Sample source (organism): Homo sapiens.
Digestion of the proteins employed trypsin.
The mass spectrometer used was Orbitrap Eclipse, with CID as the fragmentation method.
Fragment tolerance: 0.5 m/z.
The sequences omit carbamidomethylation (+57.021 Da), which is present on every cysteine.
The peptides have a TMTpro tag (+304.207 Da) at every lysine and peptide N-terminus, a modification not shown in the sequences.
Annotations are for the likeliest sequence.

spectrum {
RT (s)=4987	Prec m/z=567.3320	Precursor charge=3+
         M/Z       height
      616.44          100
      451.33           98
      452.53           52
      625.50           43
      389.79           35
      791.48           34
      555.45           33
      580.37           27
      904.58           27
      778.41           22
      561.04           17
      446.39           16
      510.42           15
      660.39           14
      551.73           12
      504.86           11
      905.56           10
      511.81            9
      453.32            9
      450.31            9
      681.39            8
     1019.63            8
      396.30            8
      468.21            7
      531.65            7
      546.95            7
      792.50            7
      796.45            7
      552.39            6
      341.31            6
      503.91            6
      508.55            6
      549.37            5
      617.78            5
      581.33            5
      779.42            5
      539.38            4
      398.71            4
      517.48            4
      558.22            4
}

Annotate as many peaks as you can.
451.33 (y1), 580.37 (y2), 681.39 (y3), 341.31 (y3^2), 796.45 (y4), 398.71 (y4^2), 660.39 (b3), 791.48 (b4), 396.30 (b4^2), 904.58 (b5), 1019.63 (b6), 510.42 (b6^2), 561.04 (b7^2), 625.50 (b8^2), 778.41 (y4-H2O), 389.79 (y4-H2O^2), 446.39 (y5-H2O^2), 511.81 (y6-H2O^2), 551.73 (b7-H2O^2), 616.44 (b8-H2O^2), 581.33 (y2 M+1), 792.50 (b4 M+1), 905.56 (b5 M+1)

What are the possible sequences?
LLEMLDTEK
ID confidence: 99%